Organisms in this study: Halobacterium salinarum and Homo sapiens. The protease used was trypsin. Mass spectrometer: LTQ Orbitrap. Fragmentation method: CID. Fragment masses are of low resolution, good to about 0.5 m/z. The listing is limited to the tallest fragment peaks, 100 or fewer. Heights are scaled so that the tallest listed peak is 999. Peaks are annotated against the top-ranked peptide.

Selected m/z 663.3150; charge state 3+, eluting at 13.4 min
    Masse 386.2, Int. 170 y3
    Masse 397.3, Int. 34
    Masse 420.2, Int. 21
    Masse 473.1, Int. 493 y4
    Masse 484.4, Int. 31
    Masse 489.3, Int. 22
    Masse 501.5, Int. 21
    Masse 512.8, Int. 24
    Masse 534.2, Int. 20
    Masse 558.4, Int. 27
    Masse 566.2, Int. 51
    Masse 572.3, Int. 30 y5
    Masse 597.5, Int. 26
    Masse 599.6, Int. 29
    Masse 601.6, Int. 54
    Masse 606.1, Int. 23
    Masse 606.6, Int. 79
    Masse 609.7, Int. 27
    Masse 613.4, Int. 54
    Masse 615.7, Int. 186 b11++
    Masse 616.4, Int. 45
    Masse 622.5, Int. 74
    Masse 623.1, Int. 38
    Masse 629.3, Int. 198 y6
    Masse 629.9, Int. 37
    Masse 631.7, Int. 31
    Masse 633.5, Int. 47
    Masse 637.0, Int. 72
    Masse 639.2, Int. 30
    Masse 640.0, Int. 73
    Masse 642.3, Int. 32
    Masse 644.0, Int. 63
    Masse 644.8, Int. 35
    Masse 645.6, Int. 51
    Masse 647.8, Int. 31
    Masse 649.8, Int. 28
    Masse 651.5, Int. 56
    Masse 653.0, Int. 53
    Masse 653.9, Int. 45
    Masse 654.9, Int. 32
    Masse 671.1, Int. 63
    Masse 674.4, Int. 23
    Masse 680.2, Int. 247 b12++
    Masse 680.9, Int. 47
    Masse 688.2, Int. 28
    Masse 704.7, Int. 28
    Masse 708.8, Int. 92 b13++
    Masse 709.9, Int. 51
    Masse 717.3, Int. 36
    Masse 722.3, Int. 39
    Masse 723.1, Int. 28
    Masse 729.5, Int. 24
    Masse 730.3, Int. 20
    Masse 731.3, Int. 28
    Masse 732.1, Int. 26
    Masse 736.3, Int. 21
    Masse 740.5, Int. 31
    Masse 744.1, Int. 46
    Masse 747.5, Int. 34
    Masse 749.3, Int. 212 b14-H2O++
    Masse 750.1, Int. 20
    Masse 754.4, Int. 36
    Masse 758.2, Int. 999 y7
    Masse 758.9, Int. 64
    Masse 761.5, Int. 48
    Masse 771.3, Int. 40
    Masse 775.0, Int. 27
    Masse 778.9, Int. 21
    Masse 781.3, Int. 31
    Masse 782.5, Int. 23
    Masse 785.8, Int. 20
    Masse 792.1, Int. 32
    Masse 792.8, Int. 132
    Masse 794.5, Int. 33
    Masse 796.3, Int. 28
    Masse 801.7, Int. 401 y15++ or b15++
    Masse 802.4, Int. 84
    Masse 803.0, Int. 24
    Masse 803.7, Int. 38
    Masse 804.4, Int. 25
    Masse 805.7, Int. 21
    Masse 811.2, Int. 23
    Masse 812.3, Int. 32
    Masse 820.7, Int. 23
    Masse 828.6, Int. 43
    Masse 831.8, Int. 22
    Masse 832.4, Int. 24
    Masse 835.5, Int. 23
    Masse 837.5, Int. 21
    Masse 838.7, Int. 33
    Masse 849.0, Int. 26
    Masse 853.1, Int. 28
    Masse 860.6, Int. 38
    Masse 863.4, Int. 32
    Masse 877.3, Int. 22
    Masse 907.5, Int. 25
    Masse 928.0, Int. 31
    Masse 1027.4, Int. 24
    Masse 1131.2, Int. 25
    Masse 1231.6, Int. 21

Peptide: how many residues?
A total of 18 residues.

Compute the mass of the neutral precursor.
Multiplying (m/z − 1.00728) by 3 gives a neutral mass of 1986.923 Da.

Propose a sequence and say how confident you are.
RETPTSDSQEVEGVSPNR [secure, 99%]

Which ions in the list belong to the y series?
y3, y4, y5, y6 and y7.